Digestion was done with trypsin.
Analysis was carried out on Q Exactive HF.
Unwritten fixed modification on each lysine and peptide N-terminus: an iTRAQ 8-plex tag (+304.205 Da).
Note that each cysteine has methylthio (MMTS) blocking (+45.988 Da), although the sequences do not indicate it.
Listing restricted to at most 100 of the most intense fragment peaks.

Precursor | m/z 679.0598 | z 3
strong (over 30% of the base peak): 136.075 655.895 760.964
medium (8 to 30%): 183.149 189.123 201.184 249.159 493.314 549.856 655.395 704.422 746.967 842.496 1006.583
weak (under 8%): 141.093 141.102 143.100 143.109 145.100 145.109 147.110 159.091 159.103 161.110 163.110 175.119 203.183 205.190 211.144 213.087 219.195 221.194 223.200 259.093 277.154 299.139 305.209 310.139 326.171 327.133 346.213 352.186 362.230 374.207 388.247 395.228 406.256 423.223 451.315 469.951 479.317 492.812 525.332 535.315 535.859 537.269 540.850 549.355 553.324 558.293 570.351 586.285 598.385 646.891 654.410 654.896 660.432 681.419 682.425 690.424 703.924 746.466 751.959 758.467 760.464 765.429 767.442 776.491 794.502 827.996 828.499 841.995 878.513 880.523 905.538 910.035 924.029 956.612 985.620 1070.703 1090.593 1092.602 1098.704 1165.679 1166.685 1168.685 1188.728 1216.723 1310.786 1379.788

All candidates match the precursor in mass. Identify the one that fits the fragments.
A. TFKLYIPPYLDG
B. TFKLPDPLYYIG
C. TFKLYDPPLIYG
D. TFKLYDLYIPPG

B
The matched b and y ions number 6 for A, 15 for B, 8 for C and 6 for D.

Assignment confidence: very strong, 99%
Peak annotations: imm(Y) 136.08; b6++ 655.90; b8++ 760.96; b4++ 549.86; b3++ 493.31; b9++ 842.50; y2 189.12; internal LY-CO 249.16; b7++ 704.42; internal LP-CO 183.15; internal LP 211.14; internal PD 213.09; b6-H2O++ 646.89; b6 1310.79; internal YY-CO 299.14; b4 1098.70; internal LY 277.15; b1 406.26; internal PLY 374.21; tag ion 305.21; b3 985.62; internal PDP 310.14; internal LPDP 423.22; internal YY 327.13; b2 553.32; b5++ 598.39; b8-H2O++ 751.96; internal LPD 326.17; internal KLPD 758.47; b10++ 924.03; b4-H2O++ 540.85; y3 352.19; b2-H2O 535.32; internal PDPLY 586.29; internal PLYY 537.27; a2 525.33